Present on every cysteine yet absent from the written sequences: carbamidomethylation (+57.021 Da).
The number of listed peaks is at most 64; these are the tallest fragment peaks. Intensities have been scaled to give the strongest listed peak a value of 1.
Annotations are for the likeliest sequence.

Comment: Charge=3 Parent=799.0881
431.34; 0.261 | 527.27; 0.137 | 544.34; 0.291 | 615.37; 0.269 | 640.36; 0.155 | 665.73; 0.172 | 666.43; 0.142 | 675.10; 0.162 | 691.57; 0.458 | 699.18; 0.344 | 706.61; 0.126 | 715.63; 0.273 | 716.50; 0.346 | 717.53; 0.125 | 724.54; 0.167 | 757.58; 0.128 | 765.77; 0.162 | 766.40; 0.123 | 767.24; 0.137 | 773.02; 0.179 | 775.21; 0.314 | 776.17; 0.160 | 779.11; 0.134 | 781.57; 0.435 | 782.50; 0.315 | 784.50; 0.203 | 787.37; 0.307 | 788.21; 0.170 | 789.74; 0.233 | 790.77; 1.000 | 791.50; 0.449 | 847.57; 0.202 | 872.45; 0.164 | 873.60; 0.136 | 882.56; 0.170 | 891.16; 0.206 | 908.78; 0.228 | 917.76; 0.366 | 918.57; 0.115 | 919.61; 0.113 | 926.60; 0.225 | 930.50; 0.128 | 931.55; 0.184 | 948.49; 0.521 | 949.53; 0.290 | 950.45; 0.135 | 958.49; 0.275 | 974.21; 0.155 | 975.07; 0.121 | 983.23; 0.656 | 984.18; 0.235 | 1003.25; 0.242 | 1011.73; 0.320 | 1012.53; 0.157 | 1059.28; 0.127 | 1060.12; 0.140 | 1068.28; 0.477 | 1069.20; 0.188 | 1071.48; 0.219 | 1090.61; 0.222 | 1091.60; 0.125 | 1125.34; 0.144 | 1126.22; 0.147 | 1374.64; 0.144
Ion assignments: y4 (431.34) | y5-NH3 (527.27) | y5 (544.34) | y6 (615.37) | b13²⁺ (675.10) | y7 (716.50) | y7 M+1 (717.53) | b14²⁺ (724.54) | b15²⁺ (775.21) | y8 (847.57) | b9 (872.45) | b17²⁺ (891.16) | b18²⁺ (926.60) | y9-H2O (930.50) | y9 (948.49) | y9 M+1 (949.53) | b19-H2O²⁺ (974.21) | b19²⁺ (983.23) | b20²⁺ (1011.73) | b21-H2O²⁺ (1059.28) | b21²⁺ (1068.28) | b22²⁺ (1125.34)
Proposed peptides: {"SAVSLQTGKPYESVTMTALGINK": "99%"}
Elemental formula: C104H175N27O35S; Monoisotopic mass: 2394.2465 Da; Error: -1.7 ppm; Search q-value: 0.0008; Precursor neutral mass: 2394.242 Da; Order not shown by the fragments: S1-K9, P10-S13

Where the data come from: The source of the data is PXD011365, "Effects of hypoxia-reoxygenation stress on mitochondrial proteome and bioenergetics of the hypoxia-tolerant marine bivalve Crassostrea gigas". The sample was prepared from Magallana gigas. Recorded for this sample: material: gill mitochondria; extract: phosphoprotein-enriched mitochondrial proteins. Protease for the digest: trypsin. Expect fragment mass errors of up to 0.5 m/z.